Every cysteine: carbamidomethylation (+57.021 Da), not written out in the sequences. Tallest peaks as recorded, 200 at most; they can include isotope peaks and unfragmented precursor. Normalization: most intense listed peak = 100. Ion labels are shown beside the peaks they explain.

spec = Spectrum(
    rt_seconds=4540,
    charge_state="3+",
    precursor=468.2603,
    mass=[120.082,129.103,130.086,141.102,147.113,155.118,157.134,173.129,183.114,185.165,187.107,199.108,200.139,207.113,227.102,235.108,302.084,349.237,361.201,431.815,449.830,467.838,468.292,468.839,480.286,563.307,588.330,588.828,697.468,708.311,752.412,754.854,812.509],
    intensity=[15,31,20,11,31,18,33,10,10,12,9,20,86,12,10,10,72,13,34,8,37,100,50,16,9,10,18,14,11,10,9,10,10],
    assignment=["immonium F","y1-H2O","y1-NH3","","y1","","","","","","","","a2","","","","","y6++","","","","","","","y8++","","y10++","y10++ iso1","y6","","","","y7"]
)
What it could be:
1. NITDFDARPLLK (prob. 90%)
Modifications: none
Elemental formula: C63H103N17O19
Calculated mass: 1401.7616 Da
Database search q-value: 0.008
Source protein: Nicotinate phosphoribosyltransferase (BSQ49_02685, A0A3Q8C8T5)
Protein positions: 407-418
Residues whose order the peaks leave open: N1-I2, T3-D4, A7-L11

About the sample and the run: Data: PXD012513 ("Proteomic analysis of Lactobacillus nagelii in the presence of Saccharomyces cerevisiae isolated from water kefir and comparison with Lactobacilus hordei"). Sample conditions: organism: Liquorilactobacillus hordei; strain: TMW 1.1822; material: whole culture cells; treatment: none (single culture); time: 10 hour; medium: water kefir medium. The digest was prepared with trypsin. Fragmentation: HCD; instrument: Q Exactive HF.